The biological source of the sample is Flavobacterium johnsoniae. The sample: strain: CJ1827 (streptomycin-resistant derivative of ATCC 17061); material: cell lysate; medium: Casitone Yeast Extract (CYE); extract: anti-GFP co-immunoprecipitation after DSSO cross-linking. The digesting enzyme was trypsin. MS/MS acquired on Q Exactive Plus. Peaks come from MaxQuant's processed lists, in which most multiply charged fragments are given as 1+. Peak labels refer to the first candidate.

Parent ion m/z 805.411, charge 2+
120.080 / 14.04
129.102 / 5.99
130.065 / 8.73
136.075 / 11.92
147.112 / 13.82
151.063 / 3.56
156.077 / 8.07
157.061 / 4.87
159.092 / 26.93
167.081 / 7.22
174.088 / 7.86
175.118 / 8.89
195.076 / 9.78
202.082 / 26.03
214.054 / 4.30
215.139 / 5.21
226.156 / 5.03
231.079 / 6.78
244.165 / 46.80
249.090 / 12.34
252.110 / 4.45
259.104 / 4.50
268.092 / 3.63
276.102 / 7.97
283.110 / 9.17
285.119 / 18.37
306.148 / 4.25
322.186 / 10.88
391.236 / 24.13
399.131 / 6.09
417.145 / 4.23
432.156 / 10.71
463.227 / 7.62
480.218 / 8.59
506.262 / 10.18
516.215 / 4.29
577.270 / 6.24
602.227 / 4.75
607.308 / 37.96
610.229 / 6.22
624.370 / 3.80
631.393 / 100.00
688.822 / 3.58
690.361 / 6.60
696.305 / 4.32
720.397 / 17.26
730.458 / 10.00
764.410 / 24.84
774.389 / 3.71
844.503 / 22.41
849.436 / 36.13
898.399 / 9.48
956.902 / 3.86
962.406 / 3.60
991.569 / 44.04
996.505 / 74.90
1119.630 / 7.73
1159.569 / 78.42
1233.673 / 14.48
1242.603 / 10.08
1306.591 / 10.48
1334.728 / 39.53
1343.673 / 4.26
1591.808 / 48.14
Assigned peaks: 175.118 [y1], 322.186 [y2], 631.393 [y5], 730.458 [y6], 844.503 [y7], 991.569 [y8], 1119.630 [y9], 1233.673 [y11], 1334.728 [y12], 276.102 [b2], 417.145 [b4-NH3], 602.227 [b6-NH3], 962.406 [b9-NH3], 120.080 [Imm-F]
Candidates, best first:
#1 QM(+15.99)TGGQFNVPIVFR - 0.99
Chemical formula: C72H112N20O20S | Calculated monoisotopic mass: 1608.8082 Da | Bonds covered: 9 of 13 | Measured neutral mass: 1608.807 Da